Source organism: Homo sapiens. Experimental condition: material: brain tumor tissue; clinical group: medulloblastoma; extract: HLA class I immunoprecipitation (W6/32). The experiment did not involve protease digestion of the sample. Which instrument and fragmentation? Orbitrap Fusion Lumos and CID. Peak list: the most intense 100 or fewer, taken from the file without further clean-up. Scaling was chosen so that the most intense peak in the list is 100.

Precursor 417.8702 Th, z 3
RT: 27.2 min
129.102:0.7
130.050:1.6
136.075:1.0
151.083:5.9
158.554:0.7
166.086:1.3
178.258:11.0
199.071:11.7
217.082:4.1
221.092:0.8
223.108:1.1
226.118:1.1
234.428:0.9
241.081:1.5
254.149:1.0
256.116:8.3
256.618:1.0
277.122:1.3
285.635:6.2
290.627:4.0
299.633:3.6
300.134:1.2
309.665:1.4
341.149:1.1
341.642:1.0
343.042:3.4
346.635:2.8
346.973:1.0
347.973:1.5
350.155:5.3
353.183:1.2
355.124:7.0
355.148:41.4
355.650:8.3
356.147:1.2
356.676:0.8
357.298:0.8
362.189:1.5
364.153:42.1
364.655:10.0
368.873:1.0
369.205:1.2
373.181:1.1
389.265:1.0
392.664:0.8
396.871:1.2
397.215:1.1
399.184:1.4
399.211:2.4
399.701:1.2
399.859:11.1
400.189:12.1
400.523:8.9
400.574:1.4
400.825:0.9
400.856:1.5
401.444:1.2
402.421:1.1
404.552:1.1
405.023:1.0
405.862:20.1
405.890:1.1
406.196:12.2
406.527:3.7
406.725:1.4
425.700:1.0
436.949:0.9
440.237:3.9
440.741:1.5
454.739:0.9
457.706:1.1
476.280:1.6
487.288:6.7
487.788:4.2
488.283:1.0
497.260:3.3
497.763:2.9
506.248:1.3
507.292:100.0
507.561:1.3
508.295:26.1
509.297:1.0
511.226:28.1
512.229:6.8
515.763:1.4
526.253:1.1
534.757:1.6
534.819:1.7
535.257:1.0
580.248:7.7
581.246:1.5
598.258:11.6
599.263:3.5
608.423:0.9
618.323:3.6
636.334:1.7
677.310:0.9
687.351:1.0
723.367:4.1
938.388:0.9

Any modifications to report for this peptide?
Nope.

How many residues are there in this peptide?
Residues: 11.

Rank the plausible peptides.
EENRSEGKVGF
Est. probability: 0.99
Also possible: none found

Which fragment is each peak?
y5 at 507.292, b6-H2O^2+ at 364.153, b4-H2O at 511.226, y5 M+1 at 508.295, SE-H2O internal at 199.071, b5-H2O at 598.258, b6-H2O^2+ M+1 at 364.655, b4-H2O^2+ at 256.116, b3-H2O at 355.124, b4-H2O M+1 at 512.229, y7 at 723.367, SE internal at 217.082, y8^2+ at 440.237, y6-H2O at 618.323, b5-H2O^2+ at 299.633, b5-H2O M+1 at 599.263, y9^2+ at 497.260, y9^2+ M+1 at 497.763, y6 at 636.334, b10-H2O^2+ at 534.757, y8^2+ M+1 at 440.741, y7^2+ at 362.189, b2-H2O at 241.081, y6-H2O^2+ at 309.665, b9-H2O^2+ at 506.248, y1 at 166.086, b5-H2O^2+ M+1 at 300.134, y7-H2O^2+ at 353.183, y2 at 223.108, RSE internal at 373.181, y5 M+2 at 509.297, b4-H2O^2+ M+1 at 256.618, b10-H2O^2+ M+1 at 535.257, y5^2+ at 254.149, b7-H2O^2+ at 392.664